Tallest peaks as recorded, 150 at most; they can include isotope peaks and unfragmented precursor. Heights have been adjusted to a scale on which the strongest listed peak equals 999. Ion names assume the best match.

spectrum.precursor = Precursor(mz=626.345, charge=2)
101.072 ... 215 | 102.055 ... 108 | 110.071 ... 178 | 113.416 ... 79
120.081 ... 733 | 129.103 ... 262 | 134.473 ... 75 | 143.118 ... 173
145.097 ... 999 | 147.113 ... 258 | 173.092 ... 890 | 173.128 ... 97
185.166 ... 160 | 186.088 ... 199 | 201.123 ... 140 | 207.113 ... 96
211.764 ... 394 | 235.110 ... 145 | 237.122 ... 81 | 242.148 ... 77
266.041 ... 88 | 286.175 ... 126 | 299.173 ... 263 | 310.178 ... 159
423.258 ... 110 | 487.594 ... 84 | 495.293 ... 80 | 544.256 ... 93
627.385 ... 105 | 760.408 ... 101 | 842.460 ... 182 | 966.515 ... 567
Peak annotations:
y1	147.113
y2	310.178
y3	423.258
y8	966.515
b2	173.092
b3	286.175
y1-H2O	129.103
a2	145.097
internal LS-CO	173.128
internal LS	201.123
imm. E	102.055
Best candidate: TALSDIEVIYK
Estimated probability: 99%
Runners-up: none
Modified residues: none | Formula: C57H94N12O19 | Share of listed intensity explained: 51% | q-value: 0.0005 | Protein's organism: Bacillus subtilis | Precursor neutral mass: 1250.675 Da | Stretches of unproven order: T1-A2, S4-V8

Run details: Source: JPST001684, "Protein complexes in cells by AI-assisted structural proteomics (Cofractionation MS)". The origin of the sample is Bacillus subtilis subsp. subtilis str. 168. Conditions of this sample: strain: 168. The digesting enzyme was trypsin. Instrument: Q Exactive.